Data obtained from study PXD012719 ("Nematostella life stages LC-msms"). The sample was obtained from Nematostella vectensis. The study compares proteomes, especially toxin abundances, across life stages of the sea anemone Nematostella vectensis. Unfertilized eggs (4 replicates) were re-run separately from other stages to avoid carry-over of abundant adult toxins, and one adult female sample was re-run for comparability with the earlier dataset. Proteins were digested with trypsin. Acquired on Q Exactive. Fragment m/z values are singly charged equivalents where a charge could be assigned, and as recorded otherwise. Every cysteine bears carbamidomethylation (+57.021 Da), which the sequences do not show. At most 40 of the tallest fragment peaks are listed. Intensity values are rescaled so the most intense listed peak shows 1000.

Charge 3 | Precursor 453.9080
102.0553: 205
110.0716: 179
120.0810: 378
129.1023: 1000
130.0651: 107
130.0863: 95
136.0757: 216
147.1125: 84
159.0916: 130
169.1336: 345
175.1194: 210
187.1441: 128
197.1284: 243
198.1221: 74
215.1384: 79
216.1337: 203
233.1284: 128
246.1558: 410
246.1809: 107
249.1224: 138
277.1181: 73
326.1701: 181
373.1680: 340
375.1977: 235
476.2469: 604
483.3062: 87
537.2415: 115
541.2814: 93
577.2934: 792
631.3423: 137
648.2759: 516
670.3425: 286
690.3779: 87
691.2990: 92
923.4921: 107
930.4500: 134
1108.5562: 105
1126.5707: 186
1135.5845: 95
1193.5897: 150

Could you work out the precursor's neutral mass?
The value is 1358.702 Da, the product of (m/z − 1.00728) and 3.

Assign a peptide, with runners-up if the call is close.
- SKPVEELTTEAR | 99%

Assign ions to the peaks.
y1 = 175.1194; y2 = 246.1558; y3 = 375.1977; y4 = 476.2469; y5 = 577.2934; y6 = 690.3779; b2 = 216.1337; b6 = 670.3425; y8-H2O = 930.4500; y10-H2O = 1126.5707; b2-H2O = 198.1221; internal-PVE = 326.1701; imm. E = 102.0553